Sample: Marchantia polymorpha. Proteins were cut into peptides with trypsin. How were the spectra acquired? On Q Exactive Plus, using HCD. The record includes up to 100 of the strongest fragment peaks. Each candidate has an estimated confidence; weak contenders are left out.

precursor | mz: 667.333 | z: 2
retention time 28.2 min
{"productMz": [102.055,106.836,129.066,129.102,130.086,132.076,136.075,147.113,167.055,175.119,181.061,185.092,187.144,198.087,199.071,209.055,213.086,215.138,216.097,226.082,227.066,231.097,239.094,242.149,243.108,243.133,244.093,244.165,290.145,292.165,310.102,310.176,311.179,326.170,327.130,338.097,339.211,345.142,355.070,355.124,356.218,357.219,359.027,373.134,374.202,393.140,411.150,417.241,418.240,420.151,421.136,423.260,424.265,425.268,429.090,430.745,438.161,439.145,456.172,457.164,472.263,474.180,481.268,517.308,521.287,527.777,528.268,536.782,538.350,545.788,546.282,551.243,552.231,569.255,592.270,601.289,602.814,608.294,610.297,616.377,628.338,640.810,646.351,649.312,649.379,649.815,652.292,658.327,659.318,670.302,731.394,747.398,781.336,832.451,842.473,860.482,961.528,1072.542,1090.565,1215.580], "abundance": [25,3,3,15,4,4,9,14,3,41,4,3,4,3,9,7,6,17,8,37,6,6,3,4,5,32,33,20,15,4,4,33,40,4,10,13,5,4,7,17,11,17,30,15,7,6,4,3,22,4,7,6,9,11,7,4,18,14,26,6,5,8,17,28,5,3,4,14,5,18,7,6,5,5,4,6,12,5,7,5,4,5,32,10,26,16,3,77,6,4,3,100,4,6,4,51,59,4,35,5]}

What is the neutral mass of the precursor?
Taking the proton mass 1.00728 off the m/z and then multiplying by 2 gives 1332.651 Da.

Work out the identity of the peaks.
a1 102.06; y1 175.12; internal-TL-CO 187.14; internal-ET-H2O 213.09; internal-TL 215.14; a2 216.10; b2-H2O 226.08; b2-NH3 227.07; internal-ET 231.10; b2 244.09; y2 290.15; a3 345.14; b3-H2O 355.12; b3 373.13; y6++ 374.20; y3 418.24; y7++ 430.75; b4-H2O 456.17; y8-H2O++ 472.26; b4 474.18; y8++ 481.27; y4 517.31; y9-H2O++ 536.78; y9++ 545.79; b5-H2O 569.26; y10++ 602.81; y5-H2O 628.34; y5 646.35; p-H2O++ 658.33; b6-H2O 670.30; y6 747.40; y7-H2O 842.47; y7 860.48; y8 961.53; y9 1090.57

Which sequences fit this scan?
1. ENETLTEVKDR | 99%

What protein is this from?
ubiquitinyl hydrolase 1 (AXG93_2334s1170, A0A176W5H6), residues 1040 to 1050 (other genes whose proteins hold it: 1).

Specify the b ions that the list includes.
b2, b3 and b4.

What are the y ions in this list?
y1, y2, y3, y4, y5, y6, y7, y8, y9 and y10.